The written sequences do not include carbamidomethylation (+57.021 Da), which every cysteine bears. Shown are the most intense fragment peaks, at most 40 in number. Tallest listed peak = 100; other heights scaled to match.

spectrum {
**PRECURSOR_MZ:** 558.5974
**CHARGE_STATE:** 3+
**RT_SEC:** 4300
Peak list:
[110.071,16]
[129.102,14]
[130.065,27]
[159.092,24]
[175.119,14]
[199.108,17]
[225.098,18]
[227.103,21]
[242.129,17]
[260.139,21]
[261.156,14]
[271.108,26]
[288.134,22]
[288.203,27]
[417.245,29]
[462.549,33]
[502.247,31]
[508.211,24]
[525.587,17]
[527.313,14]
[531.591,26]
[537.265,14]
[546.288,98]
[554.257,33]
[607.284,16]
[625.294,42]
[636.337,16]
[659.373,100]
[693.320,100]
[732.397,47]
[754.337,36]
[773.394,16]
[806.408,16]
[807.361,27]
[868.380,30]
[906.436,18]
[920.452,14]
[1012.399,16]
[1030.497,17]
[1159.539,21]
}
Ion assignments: 175.119 [y1], 288.203 [y2], 417.245 [y3], 546.288 [y4], 659.373 [y5], 806.408 [y6], 920.452 [y7], 225.098 [b2], 554.257 [b5], 625.294 [b6], 754.337 [b7], 868.380 [b8], 508.211 [b9^2+], 607.284 [b6-18], 537.265 [prec-64^3+], 110.071 [Imm-H]
Proposed sequence: HSISEAENM[+15.9949]LEELR
Match confidence: firm, 99%
Modified residues: oxidation on M9 | Calculated mass: 1672.7726 Da | Precursor mass error: -1.4 ppm | Share of listed intensity explained: 47% | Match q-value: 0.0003 | From protein: Structural maintenance of chromosomes protein 4 (SMC4, Q12267) | Position in protein: 496-509 | Species: Saccharomyces cerevisiae | Order not shown by the fragments: H1-S2, I3-E5
Probable co-eluting peptide: WTPEEGAEHFDINK/3 at m/z 558.26, with 261.156 [y2], 288.134 [b2], 636.337 [y5], 773.394 [y6], 1030.497 [y9], 1159.539 [y10]

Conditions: The sample material stems from Saccharomyces cerevisiae. Sample conditions: material: recombinant full-length Sgo1 with condensin holo-complex; treatment: BS3 crosslinking; extract: gel band, GluC then trypsin digest. Cleavage enzyme: trypsin. Instrument: Orbitrap Fusion Lumos.